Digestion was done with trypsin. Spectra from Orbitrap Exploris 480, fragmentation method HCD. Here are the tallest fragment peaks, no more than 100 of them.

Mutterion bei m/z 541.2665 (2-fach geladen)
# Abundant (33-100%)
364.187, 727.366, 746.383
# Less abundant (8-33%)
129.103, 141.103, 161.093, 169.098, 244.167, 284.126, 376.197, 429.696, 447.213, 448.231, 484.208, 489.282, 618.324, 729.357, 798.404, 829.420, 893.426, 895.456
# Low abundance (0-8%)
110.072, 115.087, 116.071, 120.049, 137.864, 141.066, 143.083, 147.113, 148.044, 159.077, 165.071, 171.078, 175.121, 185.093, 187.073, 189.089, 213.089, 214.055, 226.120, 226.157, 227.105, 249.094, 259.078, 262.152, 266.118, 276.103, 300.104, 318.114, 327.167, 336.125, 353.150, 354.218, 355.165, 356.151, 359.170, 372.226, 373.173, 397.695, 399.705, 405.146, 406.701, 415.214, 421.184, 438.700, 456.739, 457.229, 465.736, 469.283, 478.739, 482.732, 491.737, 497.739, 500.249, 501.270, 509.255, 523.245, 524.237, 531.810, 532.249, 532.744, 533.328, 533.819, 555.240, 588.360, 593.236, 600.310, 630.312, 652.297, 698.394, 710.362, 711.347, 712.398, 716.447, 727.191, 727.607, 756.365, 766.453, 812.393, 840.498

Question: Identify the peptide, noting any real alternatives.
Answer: {"ADPAPEEQPK": 0.99}

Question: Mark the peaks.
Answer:
129.103 → y1-H2O
147.113 → y1
159.077 → a2
187.073 → b2
226.157 → y2-H2O
244.167 → y2
266.118 → b3-H2O
284.126 → b3
327.167 → a4
354.218 → y3-H2O
355.165 → b4
364.187 → y6^2
372.226 → y3
399.705 → y7^2
448.231 → y8^2
484.208 → int. PEEQ
501.270 → y4
524.237 → int. PAPEE
630.312 → y5
652.297 → int. PAPEEQ
727.366 → y6
798.404 → y7
895.456 → y8

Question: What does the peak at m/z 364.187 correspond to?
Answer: m/z 364.187: y6^2, the last 6 residues (PEEQPK), charge 2+.

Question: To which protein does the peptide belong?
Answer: Flagellar protein FliL (C3Y92_19880, A0A4P6HQG8, Solidesulfovibrio carbinolicus), residues 2 to 11.

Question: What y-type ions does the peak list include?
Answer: y1, y2, y3, y4, y5, y6, y7 and y8.

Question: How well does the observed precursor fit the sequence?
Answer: That is an error of +9.0 ppm, since the calculated m/z is 541.2617.